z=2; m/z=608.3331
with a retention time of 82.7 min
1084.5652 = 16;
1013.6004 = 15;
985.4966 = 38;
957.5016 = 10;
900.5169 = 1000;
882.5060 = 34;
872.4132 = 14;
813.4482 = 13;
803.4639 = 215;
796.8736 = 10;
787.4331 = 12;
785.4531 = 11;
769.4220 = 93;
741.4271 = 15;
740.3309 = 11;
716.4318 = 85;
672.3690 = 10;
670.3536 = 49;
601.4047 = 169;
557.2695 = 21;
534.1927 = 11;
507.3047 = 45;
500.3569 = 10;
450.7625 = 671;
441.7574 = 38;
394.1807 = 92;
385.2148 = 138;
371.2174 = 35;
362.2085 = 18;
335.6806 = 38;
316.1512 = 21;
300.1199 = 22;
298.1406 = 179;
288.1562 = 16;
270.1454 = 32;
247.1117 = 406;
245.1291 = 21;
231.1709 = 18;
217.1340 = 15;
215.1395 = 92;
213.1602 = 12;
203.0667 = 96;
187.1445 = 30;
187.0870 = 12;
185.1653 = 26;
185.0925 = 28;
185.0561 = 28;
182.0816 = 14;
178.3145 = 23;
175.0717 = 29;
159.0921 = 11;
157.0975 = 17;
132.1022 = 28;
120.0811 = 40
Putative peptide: DSLPSDTRLVL
Confidence: near certain, 99%
Elemental formula: C52H90N14O19
Calculated monoisotopic mass: 1214.6507 Da
Matched intensity: 71%
Backbone bonds with an ion: 9 of 10
From protein: Plasma protease C1 inhibitor (SERPING1, P05155)
Location: 279-289
Species: Homo sapiens
Residues the ladder does not order: D1-S2
Fragment ions: 132.10: y1; 157.10: int. PS-CO; 175.07: a2; 185.06: b2-H2O; 185.09: int. PS; 203.07: b2; 213.16: y2-H2O; 231.17: y2; 288.16: a3; 298.14: b3-H2O; 300.12: int. PSD; 316.15: b3; 441.76: y8-H2O++; 450.76: y8++; 500.36: y4; 507.30: y9++; 557.27: int. PSDTR; 601.40: y5; 670.35: int. PSDTRL; 716.43: y6; 785.45: y7-H2O; 803.46: y7; 872.41: b8; 882.51: y8-H2O; 900.52: y8; 957.50: a9; 985.50: b9; 1013.60: y9; 1084.57: b10

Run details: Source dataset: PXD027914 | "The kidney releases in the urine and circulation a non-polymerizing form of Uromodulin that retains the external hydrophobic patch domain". The specimen is from Homo sapiens. Experimental condition: method: Orbitrap Fusion Lumos, chymotrypsin digest, EThcD. The sample was digested using chymotrypsin. MS2 fragmentation method: HCD.